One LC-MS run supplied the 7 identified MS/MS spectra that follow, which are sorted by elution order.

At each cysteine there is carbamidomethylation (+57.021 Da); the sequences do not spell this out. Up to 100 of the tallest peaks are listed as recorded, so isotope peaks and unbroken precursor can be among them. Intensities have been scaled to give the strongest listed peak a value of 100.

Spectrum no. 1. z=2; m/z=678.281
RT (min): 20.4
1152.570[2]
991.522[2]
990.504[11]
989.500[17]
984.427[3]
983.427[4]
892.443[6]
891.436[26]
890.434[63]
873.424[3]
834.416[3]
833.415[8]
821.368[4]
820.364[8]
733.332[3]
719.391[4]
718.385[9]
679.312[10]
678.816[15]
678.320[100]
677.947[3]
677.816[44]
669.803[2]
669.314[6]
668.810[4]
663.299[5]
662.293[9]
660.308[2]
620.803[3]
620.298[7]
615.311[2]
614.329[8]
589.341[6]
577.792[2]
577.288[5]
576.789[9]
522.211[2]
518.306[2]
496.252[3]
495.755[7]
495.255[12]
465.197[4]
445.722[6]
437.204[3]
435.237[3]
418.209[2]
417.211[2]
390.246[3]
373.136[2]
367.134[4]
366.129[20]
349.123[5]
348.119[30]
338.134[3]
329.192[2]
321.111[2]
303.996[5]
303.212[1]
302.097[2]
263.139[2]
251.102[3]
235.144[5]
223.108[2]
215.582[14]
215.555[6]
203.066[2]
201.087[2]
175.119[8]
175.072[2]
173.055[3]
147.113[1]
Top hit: GDEAYSAPSCGNK (fairly confident, 90%)
Marked peaks:
ion	m/z
y(1)	147.113
y(6)	662.293
y(7)	733.332
y(8)	820.364
y(9)	983.427
b(2)	173.055
b(3)	302.097
b(4)	373.136
y(6) isotope	663.299
y(8) isotope	821.368
y(9) isotope	984.427

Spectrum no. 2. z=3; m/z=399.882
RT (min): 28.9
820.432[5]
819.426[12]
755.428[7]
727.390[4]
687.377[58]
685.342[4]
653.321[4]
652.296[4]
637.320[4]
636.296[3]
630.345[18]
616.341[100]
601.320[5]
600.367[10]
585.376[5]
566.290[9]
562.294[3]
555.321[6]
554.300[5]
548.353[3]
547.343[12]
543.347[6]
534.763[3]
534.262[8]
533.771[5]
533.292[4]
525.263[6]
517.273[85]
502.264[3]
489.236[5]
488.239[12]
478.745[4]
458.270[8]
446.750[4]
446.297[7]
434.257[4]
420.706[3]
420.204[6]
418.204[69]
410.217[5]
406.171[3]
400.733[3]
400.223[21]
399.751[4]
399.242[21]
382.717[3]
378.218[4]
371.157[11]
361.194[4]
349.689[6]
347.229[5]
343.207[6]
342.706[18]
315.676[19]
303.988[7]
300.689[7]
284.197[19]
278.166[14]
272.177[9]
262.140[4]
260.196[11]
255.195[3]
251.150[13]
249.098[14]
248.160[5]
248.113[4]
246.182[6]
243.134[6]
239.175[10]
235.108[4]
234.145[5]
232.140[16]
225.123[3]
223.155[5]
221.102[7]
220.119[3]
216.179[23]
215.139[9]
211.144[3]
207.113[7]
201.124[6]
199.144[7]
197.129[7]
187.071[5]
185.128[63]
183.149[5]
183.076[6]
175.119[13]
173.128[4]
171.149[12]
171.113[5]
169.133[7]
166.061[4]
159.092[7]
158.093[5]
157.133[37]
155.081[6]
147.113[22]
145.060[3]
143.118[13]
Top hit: LQHPDM(ox)LVTK (fairly confident, 90%)
Marked peaks:
ion	m/z
y(1)	147.113
y(2)	248.160
y(3)	347.229
y(7)	819.426
y(7)++	410.217
y(8)++	478.745
y(5)-CH4SO	543.347
y(7)-CH4SO	755.428
y(7)-CH4SO++	378.218
y(8)-CH4SO++	446.750
y(9)-H2O++	533.771
y(9)-NH3++	534.262
b(2)-NH3	225.123
b(3)-H2O	361.194
y(9)-NH3++ isotope	534.763
y(7) isotope	820.432

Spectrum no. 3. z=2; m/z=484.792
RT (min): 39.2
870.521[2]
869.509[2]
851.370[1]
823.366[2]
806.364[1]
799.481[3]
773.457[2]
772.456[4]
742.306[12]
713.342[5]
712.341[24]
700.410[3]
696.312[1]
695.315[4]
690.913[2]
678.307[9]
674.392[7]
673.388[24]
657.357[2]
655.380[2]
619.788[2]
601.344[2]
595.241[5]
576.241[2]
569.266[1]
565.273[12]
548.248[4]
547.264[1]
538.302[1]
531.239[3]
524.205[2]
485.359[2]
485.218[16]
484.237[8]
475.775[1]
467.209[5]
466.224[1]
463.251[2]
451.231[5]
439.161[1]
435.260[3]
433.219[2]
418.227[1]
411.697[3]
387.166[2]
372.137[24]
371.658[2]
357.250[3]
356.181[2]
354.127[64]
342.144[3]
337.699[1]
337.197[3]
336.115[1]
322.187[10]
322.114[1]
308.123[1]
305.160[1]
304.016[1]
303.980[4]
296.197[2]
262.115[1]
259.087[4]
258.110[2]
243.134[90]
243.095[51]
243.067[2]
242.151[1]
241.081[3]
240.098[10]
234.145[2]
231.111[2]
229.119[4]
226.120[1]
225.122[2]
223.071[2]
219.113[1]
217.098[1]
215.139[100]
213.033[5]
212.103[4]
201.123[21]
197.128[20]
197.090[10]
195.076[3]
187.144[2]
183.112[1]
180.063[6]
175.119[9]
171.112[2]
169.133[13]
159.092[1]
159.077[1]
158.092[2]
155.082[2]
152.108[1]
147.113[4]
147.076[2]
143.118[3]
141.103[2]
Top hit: VPVPLNTTK (fairly confident, 90%)
Marked peaks:
ion	m/z
y(1)	147.113
y(4)	463.251
y(6)	673.388
y(6)++	337.197
y(7)	772.456
y(8)	869.509
y(8)++	435.260
b(2)	197.128
b(3)	296.197
y(6)-H2O	655.380
a(2)	169.133
y(6)++ isotope	337.699
y(6) isotope	674.392
y(7) isotope	773.457
Likely interfering peptide: VAVVNQIAR (2+), giving b(2) 171.112, y(1) 175.119, y(5) 601.344, y(6) 700.410, y(7) 799.481, y(8) 870.521

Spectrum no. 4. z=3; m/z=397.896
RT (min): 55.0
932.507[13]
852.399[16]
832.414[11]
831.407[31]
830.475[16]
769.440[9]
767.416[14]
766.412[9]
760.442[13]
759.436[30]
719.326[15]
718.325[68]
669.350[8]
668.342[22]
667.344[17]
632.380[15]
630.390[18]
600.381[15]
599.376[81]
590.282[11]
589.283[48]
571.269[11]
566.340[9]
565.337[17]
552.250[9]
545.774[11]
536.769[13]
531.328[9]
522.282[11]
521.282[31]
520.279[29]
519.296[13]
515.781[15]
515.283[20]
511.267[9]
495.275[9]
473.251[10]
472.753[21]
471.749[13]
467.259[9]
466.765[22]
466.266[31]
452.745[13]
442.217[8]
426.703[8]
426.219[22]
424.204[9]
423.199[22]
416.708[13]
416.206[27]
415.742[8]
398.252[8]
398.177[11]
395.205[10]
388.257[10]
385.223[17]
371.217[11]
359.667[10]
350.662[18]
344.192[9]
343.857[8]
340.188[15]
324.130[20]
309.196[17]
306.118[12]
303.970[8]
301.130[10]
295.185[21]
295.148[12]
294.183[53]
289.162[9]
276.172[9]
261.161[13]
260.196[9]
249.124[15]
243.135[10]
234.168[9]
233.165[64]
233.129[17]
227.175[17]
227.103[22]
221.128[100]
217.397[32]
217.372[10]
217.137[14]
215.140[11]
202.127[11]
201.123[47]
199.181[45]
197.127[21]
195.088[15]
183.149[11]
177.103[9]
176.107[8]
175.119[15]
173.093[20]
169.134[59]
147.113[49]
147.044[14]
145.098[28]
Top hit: FLTAEVDRLK (confident, 99%)
Marked peaks:
ion	m/z
y(1)	147.113
y(2)	260.196
y(4)	531.328
y(5)	630.390
y(6)	759.436
y(7)	830.475
y(7)++	415.742
y(8)++	466.266
b(2)	261.161
y(6)-H2O++	371.217
b(3)-H2O	344.192
a(2)	233.165
a(2) isotope	234.168
y(8)++ isotope	466.765
y(6) isotope	760.442
Likely interfering peptide: TFLLEYHNR (3+), giving y(1) 175.119, b(2) 249.124, y(2) 289.162, y(3) 426.219, y(4) 589.283, y(5) 718.325, y(6) 831.407

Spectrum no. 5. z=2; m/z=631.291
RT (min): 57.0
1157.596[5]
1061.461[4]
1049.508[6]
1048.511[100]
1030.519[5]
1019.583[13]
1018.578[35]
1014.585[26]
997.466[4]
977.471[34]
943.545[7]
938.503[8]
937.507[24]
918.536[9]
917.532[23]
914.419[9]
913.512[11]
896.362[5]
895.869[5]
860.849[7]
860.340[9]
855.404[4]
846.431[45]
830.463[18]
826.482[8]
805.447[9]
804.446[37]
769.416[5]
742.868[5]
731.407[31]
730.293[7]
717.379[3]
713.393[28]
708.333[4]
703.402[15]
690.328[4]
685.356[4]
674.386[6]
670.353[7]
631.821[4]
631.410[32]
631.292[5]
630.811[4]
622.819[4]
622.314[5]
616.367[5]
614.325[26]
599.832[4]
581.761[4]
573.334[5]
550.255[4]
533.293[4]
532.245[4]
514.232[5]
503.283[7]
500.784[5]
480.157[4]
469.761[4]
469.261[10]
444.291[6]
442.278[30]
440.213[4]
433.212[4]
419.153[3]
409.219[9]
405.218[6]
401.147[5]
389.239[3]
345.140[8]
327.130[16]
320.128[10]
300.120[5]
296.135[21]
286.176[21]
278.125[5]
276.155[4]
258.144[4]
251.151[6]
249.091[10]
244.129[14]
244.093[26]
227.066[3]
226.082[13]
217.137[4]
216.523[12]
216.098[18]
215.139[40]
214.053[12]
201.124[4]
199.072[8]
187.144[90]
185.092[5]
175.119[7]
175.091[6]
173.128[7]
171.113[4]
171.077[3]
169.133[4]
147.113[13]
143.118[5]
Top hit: VTM(ox)NDFDYLK (fairly confident, 90%)
Marked peaks:
ion	m/z
y(1)	147.113
y(5)	685.356
y(7)	914.419
y(8)	1061.461
y(9)++	581.761
b(2)	201.124
y(8)-CH4SO	997.466
a(2)	173.128
parent++	631.292
Likely interfering peptide: NETLTSLNLEK (2+), giving b(2) 244.093, y(2) 276.155, b(3) 345.140, y(3) 389.239, y(4) 503.283, y(5) 616.367, y(6) 703.402, y(7) 804.446, y(8) 917.532, y(9) 1018.578

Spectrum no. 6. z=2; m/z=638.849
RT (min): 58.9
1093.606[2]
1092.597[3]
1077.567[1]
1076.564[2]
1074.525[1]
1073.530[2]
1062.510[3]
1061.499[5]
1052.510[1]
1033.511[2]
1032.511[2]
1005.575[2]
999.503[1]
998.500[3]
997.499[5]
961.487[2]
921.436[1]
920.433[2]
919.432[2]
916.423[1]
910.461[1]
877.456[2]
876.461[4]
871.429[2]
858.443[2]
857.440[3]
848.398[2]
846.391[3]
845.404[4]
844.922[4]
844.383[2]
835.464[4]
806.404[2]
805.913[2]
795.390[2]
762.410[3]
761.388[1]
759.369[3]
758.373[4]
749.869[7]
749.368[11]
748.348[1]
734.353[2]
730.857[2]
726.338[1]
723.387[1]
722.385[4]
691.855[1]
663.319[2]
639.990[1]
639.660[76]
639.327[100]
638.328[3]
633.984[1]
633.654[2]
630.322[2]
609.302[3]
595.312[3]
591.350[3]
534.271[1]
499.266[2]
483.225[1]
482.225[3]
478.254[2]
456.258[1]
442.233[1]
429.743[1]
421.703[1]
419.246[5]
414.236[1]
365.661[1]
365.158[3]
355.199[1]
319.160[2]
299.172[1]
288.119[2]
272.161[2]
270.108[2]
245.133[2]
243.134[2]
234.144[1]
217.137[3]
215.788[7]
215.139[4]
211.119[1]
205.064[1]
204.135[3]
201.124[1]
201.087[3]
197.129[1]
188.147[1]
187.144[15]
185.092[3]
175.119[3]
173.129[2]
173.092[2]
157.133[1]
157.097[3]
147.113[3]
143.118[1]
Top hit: SPSGLLLYNGQK (fairly confident, 90%)
Marked peaks:
ion	m/z
y(1)	147.113
y(5)	609.302
y(6)	722.385
y(7)	835.464
y(9)	1005.575
y(10)	1092.597
b(2)	185.092
b(5)	442.233
a(2)	157.097
a(5)	414.236
y(6) isotope	723.387
y(10) isotope	1093.606
Likely interfering peptide: ARVEVERDNLAEDIMR (3+), giving y(1) 175.119, y(3) 419.246, b(4) 456.258, y(4) 534.271, y(5) 663.319, y(6) 734.353

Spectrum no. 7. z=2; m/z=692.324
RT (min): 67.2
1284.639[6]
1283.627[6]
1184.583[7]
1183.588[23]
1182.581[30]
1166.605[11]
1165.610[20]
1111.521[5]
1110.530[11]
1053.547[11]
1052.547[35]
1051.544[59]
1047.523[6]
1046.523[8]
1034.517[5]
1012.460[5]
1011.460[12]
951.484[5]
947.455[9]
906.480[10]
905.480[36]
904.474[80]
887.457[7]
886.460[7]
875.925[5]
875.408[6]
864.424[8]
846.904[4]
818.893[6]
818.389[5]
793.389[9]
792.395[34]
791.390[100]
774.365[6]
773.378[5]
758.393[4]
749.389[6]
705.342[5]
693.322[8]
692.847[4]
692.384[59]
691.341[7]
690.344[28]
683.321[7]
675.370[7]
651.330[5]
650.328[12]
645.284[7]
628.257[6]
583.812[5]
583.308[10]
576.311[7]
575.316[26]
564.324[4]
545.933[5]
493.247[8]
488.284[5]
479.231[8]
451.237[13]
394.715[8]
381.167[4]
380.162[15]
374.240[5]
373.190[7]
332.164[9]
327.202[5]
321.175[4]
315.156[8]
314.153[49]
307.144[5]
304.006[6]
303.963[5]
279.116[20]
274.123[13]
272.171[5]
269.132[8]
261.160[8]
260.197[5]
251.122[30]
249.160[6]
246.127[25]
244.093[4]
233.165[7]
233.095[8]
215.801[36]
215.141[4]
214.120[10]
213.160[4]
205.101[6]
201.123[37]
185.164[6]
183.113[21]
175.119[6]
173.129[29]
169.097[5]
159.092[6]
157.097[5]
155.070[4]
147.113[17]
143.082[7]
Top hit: CLVM(ox)DVQAFER (fairly confident, 90%)
Marked peaks:
ion	m/z
y(1)	175.119
y(3)	451.237
y(5)	650.328
y(6)	749.389
y(7)	864.424
y(8)	1011.460
y(9)	1110.530
b(2)	274.123
b(3)	373.190
a(2)	246.127
parent-H2O++	683.321
y(5) isotope	651.330
y(8) isotope	1012.460
Likely interfering peptide: VTMFLTDSNNIK (2+), giving y(1) 147.113, b(2) 201.123, y(2) 260.197, b(3) 332.164, y(3) 374.240, b(4) 479.231, y(4) 488.284, y(5) 575.316, y(6) 690.344, y(7) 791.390, y(8) 904.474, y(9) 1051.544, y(10) 1182.581, y(11) 1283.627

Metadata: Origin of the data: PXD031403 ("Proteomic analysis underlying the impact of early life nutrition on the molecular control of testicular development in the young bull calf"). The sample originates from Bos taurus. Holstein bull calves were fed a high or moderate plane of nutrition for the first 12 weeks of life. Testes parenchyma proteomes were compared to see how early life nutrition affects testicular development. The sample: material: testes parenchyma. Protease for the digest: trypsin. Fragmentation: HCD; instrument: Q Exactive.